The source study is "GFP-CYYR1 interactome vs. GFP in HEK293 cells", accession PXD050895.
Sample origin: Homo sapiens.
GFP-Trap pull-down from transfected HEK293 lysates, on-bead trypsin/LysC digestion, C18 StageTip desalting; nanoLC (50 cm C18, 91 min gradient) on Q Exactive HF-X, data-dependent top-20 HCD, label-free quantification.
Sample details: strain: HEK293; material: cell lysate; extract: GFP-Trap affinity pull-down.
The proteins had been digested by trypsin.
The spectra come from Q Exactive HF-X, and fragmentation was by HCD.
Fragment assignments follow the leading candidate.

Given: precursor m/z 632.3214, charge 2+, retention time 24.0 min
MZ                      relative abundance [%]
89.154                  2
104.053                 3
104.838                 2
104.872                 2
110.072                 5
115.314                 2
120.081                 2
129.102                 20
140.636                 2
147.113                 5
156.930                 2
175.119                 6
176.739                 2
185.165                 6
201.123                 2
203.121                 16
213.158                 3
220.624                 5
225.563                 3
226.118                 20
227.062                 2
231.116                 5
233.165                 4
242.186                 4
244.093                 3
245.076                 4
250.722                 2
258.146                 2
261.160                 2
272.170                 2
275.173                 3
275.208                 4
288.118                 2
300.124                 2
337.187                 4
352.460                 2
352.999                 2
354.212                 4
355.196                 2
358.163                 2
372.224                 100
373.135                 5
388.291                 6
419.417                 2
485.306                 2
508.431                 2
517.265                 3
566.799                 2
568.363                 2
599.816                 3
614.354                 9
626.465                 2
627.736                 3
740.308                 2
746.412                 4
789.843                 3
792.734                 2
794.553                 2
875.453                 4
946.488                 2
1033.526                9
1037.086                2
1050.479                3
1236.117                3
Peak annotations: 104.053 -> imm. M, 129.102 -> y1-H2O, 147.113 -> y1, 203.121 -> a2, 231.116 -> b2, 517.265 -> y9 2+, 566.799 -> y10 2+, 746.412 -> y6, 875.453 -> y7, 946.488 -> y8, 1033.526 -> y9
Plausible peptides: {"MVSAEISENRK": "99%"}
PTMs: none | Bond coverage: 6 of 10 | Protein match: Splicing regulator SDE2 (SDE2, Q6IQ49) | Protein's organism: Homo sapiens | Measured neutral mass: 1262.628 Da | Stretches of unproven order: I6-R10